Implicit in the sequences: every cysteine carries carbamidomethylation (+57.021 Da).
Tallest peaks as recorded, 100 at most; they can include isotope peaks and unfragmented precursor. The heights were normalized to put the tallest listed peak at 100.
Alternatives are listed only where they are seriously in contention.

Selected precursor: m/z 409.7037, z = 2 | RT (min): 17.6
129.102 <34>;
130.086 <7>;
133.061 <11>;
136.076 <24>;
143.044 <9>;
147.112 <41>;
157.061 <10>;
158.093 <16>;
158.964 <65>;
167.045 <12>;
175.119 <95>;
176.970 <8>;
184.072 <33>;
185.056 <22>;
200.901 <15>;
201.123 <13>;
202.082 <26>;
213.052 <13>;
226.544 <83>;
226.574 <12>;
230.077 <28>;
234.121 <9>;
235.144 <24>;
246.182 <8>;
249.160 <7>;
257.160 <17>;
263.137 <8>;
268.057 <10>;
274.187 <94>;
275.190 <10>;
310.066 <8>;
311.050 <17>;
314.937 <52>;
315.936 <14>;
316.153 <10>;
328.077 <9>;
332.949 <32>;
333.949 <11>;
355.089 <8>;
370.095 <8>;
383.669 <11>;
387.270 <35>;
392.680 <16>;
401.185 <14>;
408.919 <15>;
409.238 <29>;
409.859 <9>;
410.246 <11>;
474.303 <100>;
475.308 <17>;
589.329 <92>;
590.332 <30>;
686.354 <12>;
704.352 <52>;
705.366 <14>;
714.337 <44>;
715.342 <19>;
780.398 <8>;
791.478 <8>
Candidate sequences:
  NDDSLVR [99%]
PTMs: none; Molecular formula: C32H55N11O14; Error: -0.2 ppm; Share of listed intensity explained: 46%; Backbone bonds with an ion: 6 of 6; Precursor neutral mass: 817.393 Da; Order not shown by the fragments: none
Peak annotations:
m/z 158.093: y1-NH3+
m/z 175.119: y1+
m/z 201.123: internal SL
m/z 202.082: a2+
m/z 213.052: b2-NH3+
m/z 230.077: b2+
m/z 257.160: y2-NH3+
m/z 274.187: y2+
m/z 275.190: y2+ 13C
m/z 328.077: b3-NH3+
m/z 387.270: y3+
m/z 401.185: prec-NH3++
m/z 474.303: y4+
m/z 475.308: y4+ 13C
m/z 589.329: y5+
m/z 590.332: y5+ 13C
m/z 686.354: y6-H2O+
m/z 704.352: y6+

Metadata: Sample organism: Fomitopsis pinicola. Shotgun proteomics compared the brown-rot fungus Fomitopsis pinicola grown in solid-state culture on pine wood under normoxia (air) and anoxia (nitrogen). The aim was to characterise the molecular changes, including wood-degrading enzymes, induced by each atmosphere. For digestion, trypsin was used. The mass spectrometer used for acquisition was Orbitrap Exploris 480.